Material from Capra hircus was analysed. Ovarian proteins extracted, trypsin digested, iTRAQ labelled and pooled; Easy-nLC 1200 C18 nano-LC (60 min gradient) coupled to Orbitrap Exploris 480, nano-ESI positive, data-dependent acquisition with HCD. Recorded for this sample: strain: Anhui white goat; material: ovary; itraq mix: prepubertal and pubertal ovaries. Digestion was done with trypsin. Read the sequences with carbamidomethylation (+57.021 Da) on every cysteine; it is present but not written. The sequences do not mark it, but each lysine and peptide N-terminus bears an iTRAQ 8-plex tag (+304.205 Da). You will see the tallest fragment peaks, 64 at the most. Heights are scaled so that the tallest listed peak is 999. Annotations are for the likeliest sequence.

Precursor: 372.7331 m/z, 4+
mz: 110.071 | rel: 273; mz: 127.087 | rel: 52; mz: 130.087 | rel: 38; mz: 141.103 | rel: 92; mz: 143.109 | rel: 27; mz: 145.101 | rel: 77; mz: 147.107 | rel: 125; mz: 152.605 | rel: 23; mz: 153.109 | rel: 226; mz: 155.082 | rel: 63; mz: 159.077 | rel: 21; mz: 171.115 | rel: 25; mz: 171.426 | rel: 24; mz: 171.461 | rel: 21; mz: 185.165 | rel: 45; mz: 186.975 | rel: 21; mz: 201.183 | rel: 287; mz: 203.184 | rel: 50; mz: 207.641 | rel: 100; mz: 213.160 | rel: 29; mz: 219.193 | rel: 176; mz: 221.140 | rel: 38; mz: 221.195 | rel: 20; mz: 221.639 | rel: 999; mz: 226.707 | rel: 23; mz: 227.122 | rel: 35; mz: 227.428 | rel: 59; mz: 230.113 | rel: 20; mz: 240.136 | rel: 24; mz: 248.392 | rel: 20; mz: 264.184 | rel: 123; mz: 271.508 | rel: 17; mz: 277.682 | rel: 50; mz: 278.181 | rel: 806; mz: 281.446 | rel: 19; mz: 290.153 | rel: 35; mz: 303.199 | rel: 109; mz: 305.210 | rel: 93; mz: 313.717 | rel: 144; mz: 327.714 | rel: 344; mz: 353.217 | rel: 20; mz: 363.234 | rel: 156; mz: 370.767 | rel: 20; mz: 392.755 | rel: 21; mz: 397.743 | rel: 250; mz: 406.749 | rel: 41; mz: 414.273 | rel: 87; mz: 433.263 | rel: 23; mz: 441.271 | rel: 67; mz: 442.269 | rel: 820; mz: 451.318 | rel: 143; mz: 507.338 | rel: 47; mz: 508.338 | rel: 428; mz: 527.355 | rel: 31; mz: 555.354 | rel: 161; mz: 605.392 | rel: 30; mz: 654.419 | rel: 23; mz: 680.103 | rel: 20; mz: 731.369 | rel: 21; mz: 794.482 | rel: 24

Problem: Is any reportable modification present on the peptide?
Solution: No, none to report.

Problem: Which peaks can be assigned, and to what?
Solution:
ion	m/z
y1 +K	451.318
y2 +G	508.338
y3 +P	605.392
y3^2	303.199
b1 +H	442.269
b1^2	221.639
b2 +L	555.354
b2^2	278.181
b3 +V	654.419
b3^2	327.714
b4^2 +A	363.234
b5^2 +S	406.749
b5-H2O	794.482
b5-H2O^2	397.743
b6-H2O^2	433.263
a1	414.273
a2	527.355
int PG-CO	127.087
int PG	155.082
int AS	159.077
int LV-CO	185.165
int LV	213.160
int ASA	230.113
immonium H	110.071
intact tag	305.210

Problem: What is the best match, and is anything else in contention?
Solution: {"HLVASAPGK": 0.99}

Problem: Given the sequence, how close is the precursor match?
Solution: -3.2 ppm, based on a calculated m/z of 372.7343.

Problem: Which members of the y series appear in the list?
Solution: y1, y2 and y3.